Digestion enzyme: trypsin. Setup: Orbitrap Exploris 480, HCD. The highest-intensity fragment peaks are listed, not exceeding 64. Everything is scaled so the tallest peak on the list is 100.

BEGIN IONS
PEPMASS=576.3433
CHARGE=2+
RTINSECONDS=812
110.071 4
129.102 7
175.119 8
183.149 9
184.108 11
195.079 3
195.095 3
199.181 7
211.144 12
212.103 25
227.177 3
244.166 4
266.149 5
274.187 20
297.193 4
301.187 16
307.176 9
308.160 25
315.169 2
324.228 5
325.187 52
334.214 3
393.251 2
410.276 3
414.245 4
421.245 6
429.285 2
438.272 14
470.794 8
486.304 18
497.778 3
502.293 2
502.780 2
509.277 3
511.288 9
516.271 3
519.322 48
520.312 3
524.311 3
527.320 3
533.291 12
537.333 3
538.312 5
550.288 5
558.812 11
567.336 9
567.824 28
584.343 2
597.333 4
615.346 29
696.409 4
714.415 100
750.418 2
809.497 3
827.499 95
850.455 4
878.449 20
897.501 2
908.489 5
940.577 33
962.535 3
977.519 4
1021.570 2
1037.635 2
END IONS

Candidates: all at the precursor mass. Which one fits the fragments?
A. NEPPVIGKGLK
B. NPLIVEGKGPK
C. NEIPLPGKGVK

B

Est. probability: 0.99
Assignments:
* 244.166 = y2
* 301.187 = y3
* 429.285 = y4
* 486.304 = y5
* 615.346 = y6
* 714.415 = y7
* 827.499 = y8
* 940.577 = y9
* 470.794 = y9 2+
* 1037.635 = y10
* 519.322 = y10 2+
* 212.103 = b2
* 325.187 = b3
* 438.272 = b4
* 129.102 = y1-H2O
* 597.333 = y6-H2O
* 696.409 = y7-H2O
* 195.079 = b2-NH3
* 307.176 = b3-H2O
* 308.160 = b3-NH3
* 421.245 = b4-NH3
* 520.312 = b5-NH3
* 184.108 = a2
* 297.193 = a3
* 410.276 = a4
* 567.336 = p-H2O 2+
* 567.824 = p-NH3 2+
* 183.149 = internal PL-CO
* 199.181 = internal LI-CO
* 211.144 = internal PL
* 227.177 = internal LI
* 315.169 = internal EGK
* 324.228 = internal PLI